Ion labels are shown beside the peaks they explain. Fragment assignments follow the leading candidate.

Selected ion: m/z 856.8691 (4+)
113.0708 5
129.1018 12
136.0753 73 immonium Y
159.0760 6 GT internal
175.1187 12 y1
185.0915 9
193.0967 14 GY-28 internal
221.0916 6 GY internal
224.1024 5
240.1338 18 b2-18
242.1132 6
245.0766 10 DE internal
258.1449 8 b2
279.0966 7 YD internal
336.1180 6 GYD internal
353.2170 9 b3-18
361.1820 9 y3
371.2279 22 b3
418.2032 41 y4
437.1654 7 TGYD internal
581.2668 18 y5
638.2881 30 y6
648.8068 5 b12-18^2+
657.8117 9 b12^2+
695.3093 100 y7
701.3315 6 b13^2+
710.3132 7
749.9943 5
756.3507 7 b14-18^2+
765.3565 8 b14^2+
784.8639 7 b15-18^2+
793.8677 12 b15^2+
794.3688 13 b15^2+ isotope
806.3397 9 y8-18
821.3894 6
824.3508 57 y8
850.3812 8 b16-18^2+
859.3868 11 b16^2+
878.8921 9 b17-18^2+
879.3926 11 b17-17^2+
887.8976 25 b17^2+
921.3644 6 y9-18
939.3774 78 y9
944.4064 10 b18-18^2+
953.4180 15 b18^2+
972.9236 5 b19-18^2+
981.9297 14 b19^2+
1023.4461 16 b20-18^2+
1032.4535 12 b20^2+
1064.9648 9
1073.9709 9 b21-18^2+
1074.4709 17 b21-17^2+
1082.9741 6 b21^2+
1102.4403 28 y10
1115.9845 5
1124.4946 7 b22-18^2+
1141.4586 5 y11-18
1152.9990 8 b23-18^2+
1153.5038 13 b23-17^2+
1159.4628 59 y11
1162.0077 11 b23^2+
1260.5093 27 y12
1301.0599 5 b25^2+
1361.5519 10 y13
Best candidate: EKLPGHHDQSGQSQGMGMGTTTGYDEGGYGGER
Confidence: 98%
Other candidates: none close
PTMs: none
Formula: C139H210N44O54S2
Mass error: -0.2 ppm
Intensity explained: 93%
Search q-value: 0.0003
From protein: (rape) hypothetical protein (DARMORV10_C09P11940.1, A0A816IQU4)
Protein positions: 127-159
Precursor neutral mass: 3423.447 Da
Order not shown by the fragments: E1-K2, P4-Q12, G31-E32

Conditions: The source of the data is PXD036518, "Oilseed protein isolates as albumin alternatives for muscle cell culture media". Experimental condition: organism: Brassica napus; material: rapeseed protein isolate; extract: alkaline extraction, acid precipitation, soluble at pH 7.2, ultrafiltration 3 kDa. Cleavage enzyme: trypsin. The instrument in this experiment was Orbitrap Exploris 480; ions were fragmented by HCD.